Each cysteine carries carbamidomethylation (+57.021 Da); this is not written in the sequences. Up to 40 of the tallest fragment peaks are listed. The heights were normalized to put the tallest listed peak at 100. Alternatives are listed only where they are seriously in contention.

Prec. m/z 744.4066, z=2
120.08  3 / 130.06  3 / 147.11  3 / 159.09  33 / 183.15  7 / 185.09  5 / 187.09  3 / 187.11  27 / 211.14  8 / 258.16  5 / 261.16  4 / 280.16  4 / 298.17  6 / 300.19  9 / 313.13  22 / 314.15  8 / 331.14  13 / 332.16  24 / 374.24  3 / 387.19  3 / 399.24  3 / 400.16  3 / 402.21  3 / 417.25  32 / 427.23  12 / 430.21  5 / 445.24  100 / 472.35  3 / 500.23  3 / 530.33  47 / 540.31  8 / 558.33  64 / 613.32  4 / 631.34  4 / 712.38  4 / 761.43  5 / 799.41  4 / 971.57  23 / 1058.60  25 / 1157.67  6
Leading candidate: GSWVSPISSDLVIK (probable, 90%)
Mods: none
Formula: C68H110N16O21
Theoretical neutral mass: 1486.8031 Da
Mass error: -3.0 ppm
Matched intensity: 29%
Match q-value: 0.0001
Source protein: Uncharacterized protein LOC116297910 (LOC116297910, A0A6P8I3Q6)
Position in protein: 9-22
Measured neutral mass: 1486.799 Da
Fragment matches: 147.11 y1 | 472.35 y4 | 761.43 y7 | 971.57 y9 | 1058.60 y10 | 1157.67 y11 | 331.14 b3 | 430.21 b4 | 313.13 b3-H2O | 402.21 a4 | 280.16 internal-SPI-H2O | 298.17 internal-SPI | 500.23 internal-PISSD | 613.32 internal-PISSDL | 159.09 immonium W

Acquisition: organism=Actinia fragacea. SDT lysis with sonication (tissues homogenised), FASP with trypsin digestion, C18 desalting; nano-LC-MS/MS on PepMap C18 column, Q Exactive HF, positive mode, data-dependent top-15 acquisition. Conditions of this sample: extract: SDT buffer protein extract, trypsin digest. Enzymatic digestion was performed using trypsin. The fragmentation method was HCD, and the measurements were made on Q Exactive HF.